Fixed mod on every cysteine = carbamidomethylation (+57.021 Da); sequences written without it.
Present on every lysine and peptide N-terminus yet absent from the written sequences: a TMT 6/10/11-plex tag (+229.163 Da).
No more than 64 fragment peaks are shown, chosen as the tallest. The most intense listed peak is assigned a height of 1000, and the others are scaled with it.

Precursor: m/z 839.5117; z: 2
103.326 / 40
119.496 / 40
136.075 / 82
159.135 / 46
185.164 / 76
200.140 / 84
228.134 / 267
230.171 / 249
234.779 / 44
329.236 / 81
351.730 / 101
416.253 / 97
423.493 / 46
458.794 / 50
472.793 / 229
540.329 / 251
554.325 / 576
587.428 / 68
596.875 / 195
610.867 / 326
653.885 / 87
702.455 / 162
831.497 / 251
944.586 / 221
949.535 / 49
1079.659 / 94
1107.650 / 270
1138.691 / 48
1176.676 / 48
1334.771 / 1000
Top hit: KDELYLNLVL
Est. probability: 0.99
Elemental formula: C73[13C]8H134N14[15N]2O21; Matched intensity: 69%; Bonds covered: 7 of 9; Protein: Glycogen synthase kinase-3 alpha (GSK3A, P49840); Location: 186-195; Precursor neutral mass: 1677.009 Da
Ions assigned: 136.075: imm(Y) | 200.140: internal LN-CO | 228.134: internal LN | 230.171: tag ion | 554.325: b5²⁺ | 587.428: b1 | 610.867: b6²⁺ | 702.455: b2 | 831.497: b3 | 944.586: b4 | 1107.650: b5 | 1334.771: b7

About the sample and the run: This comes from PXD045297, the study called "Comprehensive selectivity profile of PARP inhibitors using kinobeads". Material from Homo sapiens was analysed. Experimental condition: material: lysate mix of HEK293, K-562, HepG2 cells and placenta; method: kinobeads pull-down, TMT labelled. Digestion was done with trypsin.